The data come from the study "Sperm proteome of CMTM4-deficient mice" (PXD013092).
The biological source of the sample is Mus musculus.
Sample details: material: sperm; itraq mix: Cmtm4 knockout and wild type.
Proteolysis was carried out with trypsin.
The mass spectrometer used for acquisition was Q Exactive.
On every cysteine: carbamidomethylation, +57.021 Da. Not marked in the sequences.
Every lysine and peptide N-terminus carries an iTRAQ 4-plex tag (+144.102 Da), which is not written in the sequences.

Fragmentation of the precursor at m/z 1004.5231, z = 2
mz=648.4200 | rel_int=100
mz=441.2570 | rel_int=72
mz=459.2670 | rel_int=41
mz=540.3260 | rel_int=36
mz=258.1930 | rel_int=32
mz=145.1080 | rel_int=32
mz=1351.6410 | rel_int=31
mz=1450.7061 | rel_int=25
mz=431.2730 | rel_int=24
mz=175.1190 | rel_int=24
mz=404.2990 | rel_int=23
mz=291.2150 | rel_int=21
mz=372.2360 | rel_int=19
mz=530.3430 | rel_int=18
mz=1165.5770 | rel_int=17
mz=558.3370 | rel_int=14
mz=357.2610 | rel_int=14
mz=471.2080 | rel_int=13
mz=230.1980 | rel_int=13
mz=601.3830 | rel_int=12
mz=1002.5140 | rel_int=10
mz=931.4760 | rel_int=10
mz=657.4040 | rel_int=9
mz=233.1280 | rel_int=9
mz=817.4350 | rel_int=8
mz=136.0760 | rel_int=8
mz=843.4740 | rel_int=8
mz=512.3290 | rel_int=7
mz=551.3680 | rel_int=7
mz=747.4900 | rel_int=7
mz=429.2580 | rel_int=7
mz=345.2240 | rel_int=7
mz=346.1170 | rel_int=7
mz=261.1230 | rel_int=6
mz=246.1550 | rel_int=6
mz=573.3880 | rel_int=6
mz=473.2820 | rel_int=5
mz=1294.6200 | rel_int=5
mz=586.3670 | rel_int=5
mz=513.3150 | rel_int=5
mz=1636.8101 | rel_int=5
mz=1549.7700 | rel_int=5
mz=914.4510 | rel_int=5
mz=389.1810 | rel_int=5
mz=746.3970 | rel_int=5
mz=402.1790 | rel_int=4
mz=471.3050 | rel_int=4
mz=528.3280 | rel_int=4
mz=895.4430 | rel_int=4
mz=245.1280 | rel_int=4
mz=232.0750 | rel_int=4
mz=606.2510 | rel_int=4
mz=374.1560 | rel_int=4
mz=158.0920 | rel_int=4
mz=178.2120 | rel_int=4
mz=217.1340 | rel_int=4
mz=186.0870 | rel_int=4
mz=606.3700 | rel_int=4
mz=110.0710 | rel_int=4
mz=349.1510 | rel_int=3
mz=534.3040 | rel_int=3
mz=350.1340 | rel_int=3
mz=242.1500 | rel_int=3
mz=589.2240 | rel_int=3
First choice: LNSVVGEYANACLQVAR
Chance of being right: 99%
PTMs: only the fixed ones
Molecular formula: C83[13C]3H142N25[15N]O27S
Calculated monoisotopic mass: 2007.0329 Da
Precursor error: -0.6 ppm
Share of listed intensity explained: 65%
Backbone bonds with an ion: 16 of 16
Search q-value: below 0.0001
From protein: Isoamyl acetate-hydrolyzing esterase 1 homolog (Iah1, Q9DB29)
Protein positions: 155-171
Protein's organism: Mus musculus
Order not fixed by the main ion series: none
Ions assigned: 136.0760 immonium Y; 145.1080 whole tag; 158.0920 y1-NH3; 175.1190 y1; 186.0870 internal-AN; 230.1980 a1; 232.0750 internal-AC; 242.1500 internal-LQ; 246.1550 y2; 258.1930 b1; 345.2240 y3; 346.1170 internal-NAC; 349.1510 internal-YAN; 350.1340 internal-GEY; 372.2360 b2; 402.1790 internal-CLQ; 431.2730 a3; 441.2570 b3-H2O; 459.2670 b3; 473.2820 y4; 530.3430 a4; 540.3260 b4-H2O; 558.3370 b4; 586.3670 y5; 657.4040 b5; 746.3970 y6; 817.4350 y7; 843.4740 b7; 914.4510 y8-NH3; 931.4760 y8; 1002.5140 y9; 1165.5770 y10; 1294.6200 y11; 1351.6410 y12; 1450.7061 y13; 1549.7700 y14; 1636.8101 y15